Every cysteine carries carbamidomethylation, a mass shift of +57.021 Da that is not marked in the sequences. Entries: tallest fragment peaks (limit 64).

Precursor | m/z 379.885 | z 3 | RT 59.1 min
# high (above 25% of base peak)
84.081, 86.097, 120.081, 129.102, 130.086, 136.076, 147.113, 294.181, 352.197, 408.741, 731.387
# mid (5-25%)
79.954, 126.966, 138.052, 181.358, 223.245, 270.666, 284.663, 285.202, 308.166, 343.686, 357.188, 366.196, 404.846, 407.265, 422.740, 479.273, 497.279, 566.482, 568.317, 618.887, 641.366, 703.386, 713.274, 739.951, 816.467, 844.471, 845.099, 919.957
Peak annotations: imm F (120.081), imm K-17 (84.081), imm L/I (86.097), y1-18 (129.102), y1-17 (130.086), b6 (731.387), imm Y (136.076), y1 (147.113), y2 (294.181), b4 (497.279), b6^2+ (366.196), b2 (285.202), b7 (844.471), a6 (703.386), b7^2+ (422.740), b5^2+ (284.663), b4-18 (479.273), y5 (641.366), y3 (407.265), b6-18^2+ (357.188), b5 (568.317)
Shortlist:
#1 RKPDAYIFK (confidence 0.99)
Mods: none; Elemental formula: C54H84N14O13; Monoisotopic mass: 1136.6342 Da; Cleavages seen: 6 of 8; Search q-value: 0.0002; Neutral mass: 1136.633 Da

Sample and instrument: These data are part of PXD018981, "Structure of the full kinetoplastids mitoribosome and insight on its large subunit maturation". The study covers Leishmania tarentolae and Trypanosoma cruzi cruzi. Proteins were cut into peptides with trypsin. The experiment used Q Exactive as its mass spectrometer.